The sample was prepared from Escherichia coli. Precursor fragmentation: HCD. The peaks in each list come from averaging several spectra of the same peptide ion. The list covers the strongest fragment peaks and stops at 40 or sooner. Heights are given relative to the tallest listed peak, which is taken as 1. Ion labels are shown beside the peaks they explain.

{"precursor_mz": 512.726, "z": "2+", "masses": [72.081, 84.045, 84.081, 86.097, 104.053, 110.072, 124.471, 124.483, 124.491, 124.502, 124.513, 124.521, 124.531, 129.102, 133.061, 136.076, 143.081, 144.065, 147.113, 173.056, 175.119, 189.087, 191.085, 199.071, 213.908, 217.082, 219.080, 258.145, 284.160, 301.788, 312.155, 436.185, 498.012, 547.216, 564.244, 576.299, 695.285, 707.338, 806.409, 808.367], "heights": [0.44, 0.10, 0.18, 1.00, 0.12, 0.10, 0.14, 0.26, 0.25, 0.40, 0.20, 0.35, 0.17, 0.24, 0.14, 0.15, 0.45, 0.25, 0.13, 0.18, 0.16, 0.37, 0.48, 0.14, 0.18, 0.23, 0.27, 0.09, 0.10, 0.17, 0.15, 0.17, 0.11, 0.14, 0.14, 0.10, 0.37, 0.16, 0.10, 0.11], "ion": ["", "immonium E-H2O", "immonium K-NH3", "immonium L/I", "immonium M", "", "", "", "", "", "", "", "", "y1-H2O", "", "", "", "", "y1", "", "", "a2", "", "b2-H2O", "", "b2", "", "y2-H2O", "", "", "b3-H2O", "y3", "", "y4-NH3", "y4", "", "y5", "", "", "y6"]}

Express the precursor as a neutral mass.
From (m/z − 1.00728) × 2 we get 1023.437 Da.

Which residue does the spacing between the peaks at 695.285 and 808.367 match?
Gap of 113.082 observed, consistent with residue mass 113.084 for leucine or isoleucine (L/I).

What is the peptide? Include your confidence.
DTLMQC(+57.02)EK
Posterior probability: 99%
Other candidates: none close

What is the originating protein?
RNase E specificity factor CsrD (csrD, P13518), residues 500 to 507.

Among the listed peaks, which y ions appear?
y1, y3, y4, y5 and y6.

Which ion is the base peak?
Identity of m/z 86.097: immonium L/I - the immonium ion of leucine or isoleucine.